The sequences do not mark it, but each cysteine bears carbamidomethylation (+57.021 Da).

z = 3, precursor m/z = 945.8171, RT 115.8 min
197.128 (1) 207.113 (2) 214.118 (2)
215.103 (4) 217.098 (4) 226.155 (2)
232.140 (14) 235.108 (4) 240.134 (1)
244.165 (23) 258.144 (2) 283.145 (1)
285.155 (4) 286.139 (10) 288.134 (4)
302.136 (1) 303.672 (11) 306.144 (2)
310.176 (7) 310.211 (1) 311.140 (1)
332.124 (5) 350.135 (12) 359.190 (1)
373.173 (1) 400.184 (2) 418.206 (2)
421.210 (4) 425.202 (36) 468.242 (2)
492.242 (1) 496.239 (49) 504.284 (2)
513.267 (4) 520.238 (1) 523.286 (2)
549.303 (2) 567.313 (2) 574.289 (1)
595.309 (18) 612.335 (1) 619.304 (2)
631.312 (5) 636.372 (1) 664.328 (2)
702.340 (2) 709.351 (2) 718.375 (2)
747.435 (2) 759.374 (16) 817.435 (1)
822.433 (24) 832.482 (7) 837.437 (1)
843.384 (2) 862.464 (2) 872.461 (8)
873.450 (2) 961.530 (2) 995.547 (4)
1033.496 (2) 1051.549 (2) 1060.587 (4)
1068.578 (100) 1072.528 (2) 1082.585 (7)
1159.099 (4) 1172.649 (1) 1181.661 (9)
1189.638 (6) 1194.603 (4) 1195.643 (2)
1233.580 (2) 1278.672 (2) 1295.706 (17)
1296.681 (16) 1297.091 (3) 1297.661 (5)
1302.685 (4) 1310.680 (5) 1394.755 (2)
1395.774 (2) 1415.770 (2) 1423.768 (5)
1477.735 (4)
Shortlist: {"FSDVAGAEEEKQELIEVVDFLKDPK": 0.90}
Error: +2.4 ppm; Intensity explained: 13%; Cleavages seen: 10 of 24; Source protein: ATP-dependent zinc metalloprotease FtsH (ftsH, A0AAX1K1F0); Protein's organism: Streptococcus mutans; Measured neutral mass: 2834.429 Da; Residues the ladder does not order: F1-S2, V4-A5, G6-I15, F20-K22, P24-K25
Peak labels: y2 244.17; b3 350.14; y10 1189.64; b3-H2O 332.12; b2-H2O 217.10; b2 235.11; y9 1060.59; y8 961.53; y2-H2O 226.16; y6 747.44; a2 207.11; y7 862.46; a5 492.24; b5 520.24; y3 359.19

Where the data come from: Taxonomy: Streptococcus mutans serotype C. Protease for the digest: trypsin. Mass spectrometer: Q Exactive HF.